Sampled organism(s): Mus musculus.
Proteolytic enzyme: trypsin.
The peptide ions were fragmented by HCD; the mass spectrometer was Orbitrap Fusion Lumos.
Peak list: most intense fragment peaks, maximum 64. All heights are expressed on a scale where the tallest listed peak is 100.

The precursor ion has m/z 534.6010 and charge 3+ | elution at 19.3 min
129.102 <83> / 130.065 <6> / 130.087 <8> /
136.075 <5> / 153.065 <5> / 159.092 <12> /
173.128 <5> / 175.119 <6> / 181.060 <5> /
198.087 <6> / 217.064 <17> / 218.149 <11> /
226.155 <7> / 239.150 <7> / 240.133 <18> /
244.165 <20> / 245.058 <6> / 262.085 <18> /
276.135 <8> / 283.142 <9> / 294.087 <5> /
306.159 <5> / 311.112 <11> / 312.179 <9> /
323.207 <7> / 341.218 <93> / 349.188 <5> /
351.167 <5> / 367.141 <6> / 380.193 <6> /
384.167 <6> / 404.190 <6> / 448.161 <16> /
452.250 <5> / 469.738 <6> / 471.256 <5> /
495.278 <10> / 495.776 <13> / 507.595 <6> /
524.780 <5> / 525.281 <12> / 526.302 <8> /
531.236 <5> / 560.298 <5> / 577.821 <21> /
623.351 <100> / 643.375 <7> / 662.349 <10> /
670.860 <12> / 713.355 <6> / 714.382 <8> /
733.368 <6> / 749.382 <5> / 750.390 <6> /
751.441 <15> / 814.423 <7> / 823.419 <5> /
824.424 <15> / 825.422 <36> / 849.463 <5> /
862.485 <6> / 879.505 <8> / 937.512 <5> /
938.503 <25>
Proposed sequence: M(ox)NWFQQKPGQPPK (confidence 0.99)
Matched intensity: 63% | Backbone bonds with an ion: 8 of 12 | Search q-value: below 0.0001 | Observed mass: 1600.781 Da
Assigned peaks:
- y1-H2O, 129.102
- y1-NH3, 130.087
- immonium W, 159.092
- b2-CH4SO, 198.087
- y2-H2O, 226.155
- y2, 244.165
- b2-NH3, 245.058
- b2, 262.085
- int FQ, 276.135
- int PGQ, 283.142
- y6²⁺, 312.179
- y3-H2O, 323.207
- y3, 341.218
- int PGQP, 380.193
- b3-CH4SO, 384.167
- int FQQ, 404.190
- b3, 448.161
- y4-NH3, 452.250
- y9-NH3²⁺, 495.776
- y5, 526.302
- b4-CH4SO, 531.236
- y10²⁺, 577.821
- y6, 623.351
- y11-NH3²⁺, 662.349
- y11²⁺, 670.860
- y7, 751.441
- y8-NH3, 862.485
- y8, 879.505